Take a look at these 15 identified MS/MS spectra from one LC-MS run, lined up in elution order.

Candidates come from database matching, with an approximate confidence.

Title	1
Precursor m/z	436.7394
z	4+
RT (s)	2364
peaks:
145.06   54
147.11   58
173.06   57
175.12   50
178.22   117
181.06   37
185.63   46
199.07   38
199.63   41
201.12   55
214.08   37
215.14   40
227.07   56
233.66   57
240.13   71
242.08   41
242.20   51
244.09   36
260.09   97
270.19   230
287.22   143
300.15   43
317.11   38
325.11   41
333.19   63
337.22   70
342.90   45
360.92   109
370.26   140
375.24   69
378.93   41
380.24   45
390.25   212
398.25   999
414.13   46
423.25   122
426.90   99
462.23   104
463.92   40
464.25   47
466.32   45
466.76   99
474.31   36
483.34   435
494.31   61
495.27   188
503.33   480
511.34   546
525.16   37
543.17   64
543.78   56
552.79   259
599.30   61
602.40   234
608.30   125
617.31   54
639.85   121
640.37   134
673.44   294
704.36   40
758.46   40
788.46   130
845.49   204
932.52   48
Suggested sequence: RIQIEDGSGDAVLSRK
Est. probability: 0.99
Lower-ranked matches: none close
Modifications: none
Share of listed intensity explained: 73%
Bonds covered: 13 of 15
Order not shown by the fragments: R1-I2, S14-R15
Peak identities: y1 +K (147.11) | y3 +SR (390.25) | y4 +L (503.33) | y5 +V (602.40) | y6 +A (673.44) | y6++ (337.22) | y7 +D (788.46) | y8 +G (845.49) | y8++ (423.25) | y9 +S (932.52) | y9++ (466.76) | y10++ +G (495.27) | y11++ +D (552.79) | y12++ +E (617.31) | b2 +RI (270.19) | b3 +Q (398.25) | b3++ (199.63) | b4 +I (511.34) | y11-H2O++ (543.78) | y12-H2O++ (608.30) | b3-H2O (380.24) | b4-NH3 (494.31) | a2 (242.20) | a3 (370.26) | a4 (483.34) | int. GS (145.06) | int. DG (173.06) | int. LS (201.12) | int. DGS-H2O (242.08) | int. GDA (244.09) | int. DGS (260.09) | int. DGSG (317.11)

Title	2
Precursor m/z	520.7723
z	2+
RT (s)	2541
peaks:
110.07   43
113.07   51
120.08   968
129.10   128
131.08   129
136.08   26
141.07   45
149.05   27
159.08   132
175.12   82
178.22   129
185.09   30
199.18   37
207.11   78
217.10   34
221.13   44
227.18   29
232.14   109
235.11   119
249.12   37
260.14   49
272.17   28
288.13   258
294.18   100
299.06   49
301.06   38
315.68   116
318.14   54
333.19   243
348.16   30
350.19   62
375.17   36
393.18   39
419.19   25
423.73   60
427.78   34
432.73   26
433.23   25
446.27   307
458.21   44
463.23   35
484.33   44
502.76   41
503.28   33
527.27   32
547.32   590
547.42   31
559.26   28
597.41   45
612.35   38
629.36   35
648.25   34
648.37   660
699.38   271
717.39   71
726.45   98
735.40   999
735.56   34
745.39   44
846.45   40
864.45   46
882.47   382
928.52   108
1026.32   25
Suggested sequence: GTFSTTITGR
Est. probability: 0.99
Lower-ranked matches: none close
Modifications: none
Share of listed intensity explained: 72%
Bonds covered: 8 of 9
Order not shown by the fragments: G1-T2
Peak identities: y1 +R (175.12) | y2 +G (232.14) | y3 +T (333.19) | y4 +I (446.27) | y5 +T (547.32) | y6 +T (648.37) | y7 +S (735.40) | y8 +F (882.47) | b2 +GT (159.08) | b4 +FS (393.18) | y6-H2O++ (315.68) | y7-H2O (717.39) | y8-H2O (864.45) | y8-H2O++ (432.73) | b2-H2O (141.07) | b3-H2O (288.13) | b4-H2O (375.17) | a2 (131.08) | int. FS-CO (207.11) | int. FS-H2O (217.10) | int. TF-CO (221.13) | int. FS (235.11) | int. TF (249.12) | imm. F (120.08)

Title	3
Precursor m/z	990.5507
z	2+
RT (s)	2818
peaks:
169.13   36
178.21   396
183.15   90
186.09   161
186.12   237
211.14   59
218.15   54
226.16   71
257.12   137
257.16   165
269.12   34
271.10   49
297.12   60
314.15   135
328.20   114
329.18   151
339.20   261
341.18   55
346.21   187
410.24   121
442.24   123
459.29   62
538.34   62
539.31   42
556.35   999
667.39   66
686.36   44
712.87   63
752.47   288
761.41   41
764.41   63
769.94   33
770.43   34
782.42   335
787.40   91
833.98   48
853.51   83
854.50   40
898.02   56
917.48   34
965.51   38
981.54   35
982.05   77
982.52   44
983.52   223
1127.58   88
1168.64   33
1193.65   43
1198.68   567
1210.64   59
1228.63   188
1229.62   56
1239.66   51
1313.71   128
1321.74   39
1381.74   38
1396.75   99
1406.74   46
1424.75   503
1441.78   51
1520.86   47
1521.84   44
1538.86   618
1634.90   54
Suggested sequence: ANAGKPKDPTFTPVPIQAK
Est. probability: 0.99
Lower-ranked matches: none close
Modifications: none
Share of listed intensity explained: 80%
Bonds covered: 12 of 18
From protein: Angiotensinogen (AGT, G7MFR4)
Location: 57-75
Order not shown by the fragments: A1-N2, P6-K7, P9-F11, P13-V14, A18-K19
Peak identities: y2 +AK (218.15) | y3 +Q (346.21) | y4 +I (459.29) | y5 +P (556.35) | y7 +PV (752.47) | y8 +T (853.51) | y11 +PTF (1198.68) | y12 +D (1313.71) | y14 +PK (1538.86) | y14++ (769.94) | y15++ +K (833.98) | y17++ +AG (898.02) | b2 +AN (186.09) | b3 +A (257.12) | b4 +G (314.15) | b5 +K (442.24) | b7 +PK (667.39) | b8 +D (782.42) | b11 +PTF (1127.58) | b12 +T (1228.63) | b14 +PV (1424.75) | b14++ (712.87) | b15++ +P (761.41) | b16 +I (1634.90) | y3-H2O (328.20) | y3-NH3 (329.18) | y14-H2O (1520.86) | y14-NH3 (1521.84) | b4-NH3 (297.12) | b8-H2O (764.41) | b12-H2O (1210.64) | b14-H2O (1406.74) | parent-H2O++ (981.54) | int. PI-CO (183.15) | int. GK (186.12) | int. PI (211.14) | int. KP (226.16) | int. AGK (257.16) | int. PIQ (339.20) | int. PKD (341.18) | int. PIQA (410.24)

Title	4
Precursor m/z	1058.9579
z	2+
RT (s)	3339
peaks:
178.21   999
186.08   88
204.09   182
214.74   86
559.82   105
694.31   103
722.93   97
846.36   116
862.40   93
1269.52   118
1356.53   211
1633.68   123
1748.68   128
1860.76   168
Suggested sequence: KQLDEFSEYMRTHGC(+57.02)ES
Est. probability: 0.90
Lower-ranked matches: none close
Modifications: carbamidomethylation on C15
Share of listed intensity explained: 23%
Bonds covered: 4 of 16
Order not shown by the fragments: K1-Q2, L3-F6, E8-M10, R11-S17
Peak identities: y7 (846.36) | y10 +EYM (1269.52) | y11 +S (1356.53) | y15 (1860.76)

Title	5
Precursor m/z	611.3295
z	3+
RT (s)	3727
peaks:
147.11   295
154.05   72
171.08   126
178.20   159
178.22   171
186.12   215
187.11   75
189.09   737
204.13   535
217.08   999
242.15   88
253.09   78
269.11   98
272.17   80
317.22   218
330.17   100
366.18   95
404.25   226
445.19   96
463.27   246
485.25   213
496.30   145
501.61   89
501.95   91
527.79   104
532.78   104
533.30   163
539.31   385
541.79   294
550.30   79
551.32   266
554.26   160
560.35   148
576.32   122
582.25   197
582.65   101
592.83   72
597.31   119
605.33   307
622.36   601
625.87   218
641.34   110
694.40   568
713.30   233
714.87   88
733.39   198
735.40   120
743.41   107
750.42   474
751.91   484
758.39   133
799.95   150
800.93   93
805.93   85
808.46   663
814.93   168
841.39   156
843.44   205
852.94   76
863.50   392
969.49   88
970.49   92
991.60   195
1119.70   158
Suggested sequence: SELDHMKKLQAFSLGK
Est. probability: 0.99
Lower-ranked matches: none close
Modifications: none
Share of listed intensity explained: 87%
Bonds covered: 14 of 15
Order not shown by the fragments: S1-E2
Peak identities: y1 +K (147.11) | y2 +G (204.13) | y3 +L (317.22) | y4 +S (404.25) | y5 +F (551.32) | y6 +A (622.36) | y7 +Q (750.42) | y8 +L (863.50) | y9 +K (991.60) | y9++ (496.30) | y10 +K (1119.70) | y10++ (560.35) | y11++ +M (625.87) | y12++ +H (694.40) | y13++ +D (751.91) | y13+++ (501.61) | y14++ +L (808.46) | y14+++ (539.31) | b2 +SE (217.08) | b3 +L (330.17) | b4 +D (445.19) | b5 +H (582.25) | b6 +M (713.30) | b7 +K (841.39) | b8 +K (969.49) | b8++ (485.25) | b9++ +L (541.79) | b11++ +QA (641.34) | b12++ +F (714.87) | b13++ +S (758.39) | b14++ +L (814.93) | b15++ +G (843.44) | y2-H2O (186.12) | y2-NH3 (187.11) | y7-NH3 (733.39) | y13-NH3++ (743.41) | y14-NH3++ (799.95) | b9-H2O++ (532.78) | b10-NH3++ (597.31) | b14-H2O++ (805.93) | a2 (189.09) | a5 (554.26) | parent-H2O+++ (605.33) | int. LQ (242.15) | int. DH (253.09) | int. HM (269.11) | int. LDH (366.18) | y13+++ iso1 (501.95) | b8 iso1 (970.49)

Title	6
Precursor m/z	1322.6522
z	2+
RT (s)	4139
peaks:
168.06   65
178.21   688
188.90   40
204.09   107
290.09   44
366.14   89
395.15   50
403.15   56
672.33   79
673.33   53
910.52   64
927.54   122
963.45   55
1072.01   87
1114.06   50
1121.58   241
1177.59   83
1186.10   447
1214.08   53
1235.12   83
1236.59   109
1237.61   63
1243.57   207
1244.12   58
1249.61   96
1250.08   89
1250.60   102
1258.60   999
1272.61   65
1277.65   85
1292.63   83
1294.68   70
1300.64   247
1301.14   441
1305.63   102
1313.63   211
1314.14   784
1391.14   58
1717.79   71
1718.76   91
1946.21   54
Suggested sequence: TGDEIRYQC(+57.02)INGFYPATRGNIAK
Est. probability: 0.90
Lower-ranked matches: none close
Modifications: carbamidomethylation on C9
Share of listed intensity explained: 42%
Bonds covered: 10 of 22
Order not shown by the fragments: T1-D3, I5-R6, Y7-Q8, C9-I10, G12-Y14, P15-R18, G19-I21
Peak identities: y9 (927.54) | y12 +GFY (1294.68) | y19++ (1121.58) | y20++ +E (1186.10) | b4 (403.15) | b6 +IR (672.33) | b8 +YQ (963.45) | b10 +C(+57.02)I (1236.59) | b14 (1717.79) | b18++ (1072.01) | b21++ +GNI (1214.08) | b22++ +A (1249.61) | y9-NH3 (910.52) | y12-NH3 (1277.65) | y20-NH3++ (1177.59) | y21-NH3++ (1235.12) | parent-H2O++ (1313.63) | parent-NH3++ (1314.14)

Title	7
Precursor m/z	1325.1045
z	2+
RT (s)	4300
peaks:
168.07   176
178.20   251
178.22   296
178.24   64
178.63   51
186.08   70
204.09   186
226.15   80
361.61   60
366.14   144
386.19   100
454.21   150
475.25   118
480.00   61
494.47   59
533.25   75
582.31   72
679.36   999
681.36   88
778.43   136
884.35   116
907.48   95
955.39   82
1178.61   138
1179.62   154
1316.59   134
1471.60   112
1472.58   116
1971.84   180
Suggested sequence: KC(+57.02)SYTEDAQC(+57.02)IDGTIEVPKC(+57.02)FK
Est. probability: 0.90
Lower-ranked matches: none close
Modifications: carbamidomethylation on C2, carbamidomethylation on C10 and carbamidomethylation on C20
Share of listed intensity explained: 56%
Bonds covered: 8 of 21
Order not shown by the fragments: K1-D7, Q9-D12, G13-I15, C20-K22
Peak identities: y3 +C(+57.02)FK (454.21) | y4 +K (582.31) | y5 +P (679.36) | y6 +V (778.43) | y7 +E (907.48) | y10 +GTI (1178.61) | b7 (884.35) | b8 +A (955.39) | b12 (1471.60) | parent-NH3++ (1316.59) | int. PK (226.15) | int. PKC(+57.02) (386.19) | int. PKC(+57.02)F (533.25) | y10 iso1 (1179.62)

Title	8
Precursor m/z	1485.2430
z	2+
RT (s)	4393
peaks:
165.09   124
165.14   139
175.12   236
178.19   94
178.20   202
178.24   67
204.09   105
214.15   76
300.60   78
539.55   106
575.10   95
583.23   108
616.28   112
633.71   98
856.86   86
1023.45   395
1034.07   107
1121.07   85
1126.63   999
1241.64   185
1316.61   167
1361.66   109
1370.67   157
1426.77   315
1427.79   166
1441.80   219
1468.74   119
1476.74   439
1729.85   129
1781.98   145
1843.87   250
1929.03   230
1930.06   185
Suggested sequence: MVQQEC(+57.02)KHFQNLGKDGLTYQYLIR
Est. probability: 0.90
Lower-ranked matches: none close
Modifications: carbamidomethylation on C6
Share of listed intensity explained: 58%
Bonds covered: 8 of 23
Order not shown by the fragments: M1-E5, C6-H8, N11-L12, G13-K14, G16-I23
Peak identities: y1 +R (175.12) | y9 (1126.63) | y10 +D (1241.64) | y12 +GK (1426.77) | y15 +QNL (1781.98) | y16 +F (1929.03) | b5 (616.28) | b10 (1316.61) | b15 (1843.87) | y22-NH3++ (1361.66) | b8-H2O (1023.45) | parent-NH3++ (1476.74)

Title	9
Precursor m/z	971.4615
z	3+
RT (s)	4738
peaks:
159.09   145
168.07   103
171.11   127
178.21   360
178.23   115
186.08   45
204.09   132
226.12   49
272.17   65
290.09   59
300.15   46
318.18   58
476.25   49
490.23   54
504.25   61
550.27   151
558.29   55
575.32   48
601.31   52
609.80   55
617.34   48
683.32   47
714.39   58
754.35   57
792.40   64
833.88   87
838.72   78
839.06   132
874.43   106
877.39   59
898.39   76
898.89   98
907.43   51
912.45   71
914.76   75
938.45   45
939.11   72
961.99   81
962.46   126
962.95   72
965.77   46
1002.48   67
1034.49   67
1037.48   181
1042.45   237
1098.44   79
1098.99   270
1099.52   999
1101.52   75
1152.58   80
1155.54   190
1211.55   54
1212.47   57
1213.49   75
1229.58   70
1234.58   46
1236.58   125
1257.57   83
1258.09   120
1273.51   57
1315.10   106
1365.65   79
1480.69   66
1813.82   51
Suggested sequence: VALDGFILC(+57.02)KEGEDEHPQC(+57.02)LNSQPR
Est. probability: 0.99
Lower-ranked matches: none close
Modifications: carbamidomethylation on C9 and carbamidomethylation on C19
Share of listed intensity explained: 52%
Bonds covered: 16 of 24
From protein: LILRAd (Q1I0P8)
Location: 149-173
Order not shown by the fragments: V1-A2, G5-F6, C9-K10, G12-D14, N21-Q23, P24-R25
Peak identities: y2 +PR (272.17) | y5 +NSQ (601.31) | y6 +L (714.39) | y7 +C(+57.02) (874.43) | y8 +Q (1002.48) | y9 +P (1099.52) | y9++ (550.27) | y10 +H (1236.58) | y11 +E (1365.65) | y11++ (683.32) | y14++ +GED (833.88) | y15++ +E (898.39) | y17++ +C(+57.02)K (1042.45) | y18++ +L (1098.99) | y19++ +I (1155.54) | y21++ +GF (1257.57) | y22++ +D (1315.10) | y23+++ +L (914.76) | b2 +VA (171.11) | b16 (1813.82) | b16++ (907.43) | y10-H2O++ (609.80) | parent-NH3+++ (965.77) | int. PQ (226.12) | int. ALD (300.15) | int. GFI (318.18) | y15++ iso1 (898.89)

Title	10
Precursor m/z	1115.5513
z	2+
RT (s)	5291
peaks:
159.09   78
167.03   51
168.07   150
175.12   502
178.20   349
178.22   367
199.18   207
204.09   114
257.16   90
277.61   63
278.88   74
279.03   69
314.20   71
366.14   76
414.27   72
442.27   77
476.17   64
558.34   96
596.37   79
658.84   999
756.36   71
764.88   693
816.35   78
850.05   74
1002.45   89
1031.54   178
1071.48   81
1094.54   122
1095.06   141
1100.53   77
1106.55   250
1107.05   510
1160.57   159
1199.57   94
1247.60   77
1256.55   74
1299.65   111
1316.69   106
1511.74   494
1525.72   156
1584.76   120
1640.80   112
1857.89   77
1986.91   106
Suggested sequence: IISGAMEPDREYYFGQVVR
Est. probability: 0.99
Lower-ranked matches: none close
Modifications: none
Share of listed intensity explained: 67%
Bonds covered: 10 of 18
From protein: Complement factor H (CFH, H9H3P6)
Location: 157-175
Order not shown by the fragments: G4-A5, M6-E7, P8-D9, G15-V18
Peak identities: y1 +R (175.12) | y5 (558.34) | y8 +YYF (1031.54) | y9 +E (1160.57) | y10 +R (1316.69) | y10++ (658.84) | y12++ +PD (764.88) | y17++ (1002.45) | b3 +IIS (314.20) | b5 +GA (442.27) | b11 (1199.57) | b13 +YY (1525.72) | y2-NH3 (257.16) | y10-NH3 (1299.65) | y12-NH3 (1511.74) | y12-NH3++ (756.36) | y13-NH3 (1640.80) | y17-NH3 (1986.91) | a2 (199.18) | parent-H2O++ (1106.55) | parent-NH3++ (1107.05)

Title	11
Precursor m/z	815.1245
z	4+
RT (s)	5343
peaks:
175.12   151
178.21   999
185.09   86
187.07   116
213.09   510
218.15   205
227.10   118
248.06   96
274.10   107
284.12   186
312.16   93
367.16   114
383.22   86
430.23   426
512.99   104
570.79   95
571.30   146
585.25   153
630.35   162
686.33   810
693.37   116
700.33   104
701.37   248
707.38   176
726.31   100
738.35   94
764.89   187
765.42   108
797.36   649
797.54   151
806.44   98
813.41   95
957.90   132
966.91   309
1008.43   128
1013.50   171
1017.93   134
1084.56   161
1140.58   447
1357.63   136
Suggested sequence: DASPDVTTADIGANSPDATTGC(+57.02)PDVQASLPDAK
Est. probability: 0.90
Lower-ranked matches: none close
Modifications: carbamidomethylation on C22
Share of listed intensity explained: 28%
Bonds covered: 9 of 32
Order not shown by the fragments: D1-A2, P4-V6, T7-T20, G21-C22, P23-Q26, S28-L29, P30-D31, A32-K33
Peak identities: y2 +AK (218.15) | y4 +PD (430.23) | y6 +SL (630.35) | y7 +A (701.37) | y11 (1140.58) | y11++ (570.79) | y13 +GC(+57.02) (1357.63) | b2 +DA (187.07) | b3 +S (274.10) | b6 +PDV (585.25) | int. PDA (284.12) | int. PDV (312.16)

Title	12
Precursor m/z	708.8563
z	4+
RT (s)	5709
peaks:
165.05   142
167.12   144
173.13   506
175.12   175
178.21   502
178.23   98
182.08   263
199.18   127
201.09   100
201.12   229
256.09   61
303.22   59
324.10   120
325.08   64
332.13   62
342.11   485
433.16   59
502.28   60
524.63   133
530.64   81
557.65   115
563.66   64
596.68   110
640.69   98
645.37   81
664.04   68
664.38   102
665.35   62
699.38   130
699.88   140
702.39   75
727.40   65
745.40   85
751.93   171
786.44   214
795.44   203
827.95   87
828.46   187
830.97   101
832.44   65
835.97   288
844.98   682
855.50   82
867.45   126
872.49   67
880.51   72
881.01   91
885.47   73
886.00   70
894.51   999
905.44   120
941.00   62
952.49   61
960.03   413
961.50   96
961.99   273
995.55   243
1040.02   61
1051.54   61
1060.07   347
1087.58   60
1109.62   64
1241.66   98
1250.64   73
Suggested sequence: TIDRLAGKPTHVNVSVVMAEVDGTC(+57.02)Y
Est. probability: 0.99
Lower-ranked matches: none close
Modifications: carbamidomethylation on C25
Share of listed intensity explained: 54%
Bonds covered: 14 of 25
From protein: IGHA*22 (IGHA, A0AA48P8J6)
Location: 316-341
Order not shown by the fragments: T1-G7, P9-V12, D22-T24
Peak identities: y1 +Y (182.08) | y2 +C(+57.02) (342.11) | b7 (727.40) | b8 +K (855.50) | b12++ (645.37) | b13++ +N (702.39) | b14++ +V (751.93) | b15++ +S (795.44) | b15+++ (530.64) | b16++ +V (844.98) | b16+++ (563.66) | b17++ +V (894.51) | b17+++ (596.68) | b18++ +M (960.03) | b19++ +A (995.55) | b19+++ (664.04) | b20++ +E (1060.07) | b21++ +V (1109.62) | y2-H2O (324.10) | b15-H2O++ (786.44) | b16-H2O++ (835.97) | b17-NH3++ (886.00) | b20-NH3++ (1051.54) | int. AE (201.09) | int. MAE (332.13) | b19+++ iso1 (664.38)

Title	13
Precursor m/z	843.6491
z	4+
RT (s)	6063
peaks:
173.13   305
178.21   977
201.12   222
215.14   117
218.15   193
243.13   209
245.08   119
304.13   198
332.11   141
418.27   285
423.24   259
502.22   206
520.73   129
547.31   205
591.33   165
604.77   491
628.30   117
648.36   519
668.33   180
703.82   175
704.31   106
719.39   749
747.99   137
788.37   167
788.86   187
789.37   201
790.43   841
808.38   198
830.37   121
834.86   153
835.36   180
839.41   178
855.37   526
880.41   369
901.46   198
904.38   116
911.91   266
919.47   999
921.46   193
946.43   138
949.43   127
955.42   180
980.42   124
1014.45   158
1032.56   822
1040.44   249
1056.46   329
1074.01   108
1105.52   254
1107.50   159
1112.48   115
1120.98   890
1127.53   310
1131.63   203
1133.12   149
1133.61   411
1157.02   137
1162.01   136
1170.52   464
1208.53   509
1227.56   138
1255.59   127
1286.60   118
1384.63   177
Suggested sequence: IHRTC(+57.02)PDC(+57.02)PAPTSTDLSSDEVLEAATESLAK
Est. probability: 0.99
Lower-ranked matches: none close
Modifications: carbamidomethylation on C5 and carbamidomethylation on C8
Share of listed intensity explained: 67%
Bonds covered: 19 of 30
Order not shown by the fragments: I1-C5, P6-D7, P9-A10, P11-T12, S13-D15, S18-D19, A30-K31
Peak identities: y2 +AK (218.15) | y4 +SL (418.27) | y5 +E (547.31) | y6 +T (648.36) | y7 +A (719.39) | y8 +A (790.43) | y9 +E (919.47) | y10 +L (1032.56) | y11 +V (1131.63) | b5 (668.33) | b7 +PD (880.41) | b8 +C(+57.02) (1040.44) | b8++ (520.73) | b10 +PA (1208.53) | b10++ (604.77) | b12++ +PT (703.82) | b15++ +STD (855.37) | b16++ +L (911.91) | b17++ +S (955.42) | b19++ +SD (1056.46) | b20++ +E (1120.98) | b21++ +V (1170.52) | b28+++ (1014.45) | y2-NH3 (201.12) | y9-H2O (901.46) | y21-NH3++ (1074.01) | b14-H2O++ (788.86) | b17-H2O++ (946.43) | b20-NH3++ (1112.48) | b21-NH3++ (1162.01) | int. LE-CO (215.14) | int. LE (243.13) | int. DE (245.08) | int. SDE (332.11) | int. PTSTD (502.22) | b14-H2O++ iso1 (789.37)

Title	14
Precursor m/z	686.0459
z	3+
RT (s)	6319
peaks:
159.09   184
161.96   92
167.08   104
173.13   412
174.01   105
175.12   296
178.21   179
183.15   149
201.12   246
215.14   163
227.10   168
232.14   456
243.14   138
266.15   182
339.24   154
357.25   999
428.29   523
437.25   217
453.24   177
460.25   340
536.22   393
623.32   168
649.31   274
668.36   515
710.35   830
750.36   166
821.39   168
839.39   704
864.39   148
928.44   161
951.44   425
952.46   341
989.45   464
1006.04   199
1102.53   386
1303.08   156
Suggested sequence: (-17.03)-QLLDAKVKLISNTLC(+57.02)NSR
Est. probability: 0.90
Lower-ranked matches: none close
Modifications: cyclisation to pyroglutamate on the N-terminus and carbamidomethylation on C15
Share of listed intensity explained: 17%
Bonds covered: 7 of 17
Order not shown by the fragments: Q1-D4, A5-I10, C15-S17
Peak identities: y1 +R (175.12) | y4 +C(+57.02)NS (536.22) | y5 +L (649.31) | y6 +T (750.36) | y7 +N (864.39) | y8 +S (951.44) | b4 (453.24)

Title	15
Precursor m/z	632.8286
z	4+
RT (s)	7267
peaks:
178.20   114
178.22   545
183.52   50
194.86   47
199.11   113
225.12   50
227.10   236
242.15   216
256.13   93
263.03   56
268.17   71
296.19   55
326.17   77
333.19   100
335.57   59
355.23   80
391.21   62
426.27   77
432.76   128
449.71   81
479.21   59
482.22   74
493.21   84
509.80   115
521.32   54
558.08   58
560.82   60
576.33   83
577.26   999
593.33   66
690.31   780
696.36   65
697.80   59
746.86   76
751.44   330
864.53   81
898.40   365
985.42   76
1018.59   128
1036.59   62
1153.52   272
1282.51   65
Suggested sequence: IQLAPDILATLPEPASPGHQSC(+57.02)GR
Est. probability: 0.90
Lower-ranked matches: none close
Modifications: carbamidomethylation on C22
Share of listed intensity explained: 66%
Bonds covered: 11 of 23
Order not shown by the fragments: I1-Q2, P5-I7, A9-T10, P12-E13, P14-A15, P17-Q20, S21-R24
Peak identities: y4 (479.21) | y8 (898.40) | y9 +S (985.42) | y9++ (493.21) | y11 +PA (1153.52) | y11++ (577.26) | y13++ +PE (690.31) | y14++ +L (746.86) | b2 +IQ (242.15) | b3 +L (355.23) | b4 +A (426.27) | b7 +PDI (751.44) | b8 +L (864.53) | b2-NH3 (225.12) | b10-H2O (1018.59) | int. PE-CO (199.11) | int. PE (227.10) | int. PAS (256.13) | int. PDI (326.17)

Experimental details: The sample was obtained from Macaca mulatta. Sample conditions: material: depleted plasma; health: cortical injury of primary motor cortex; time: 14 days after injury (before second infusion). Protease for the digest: trypsin. Peptides were fragmented with HCD and the spectra were recorded on Orbitrap Fusion Lumos.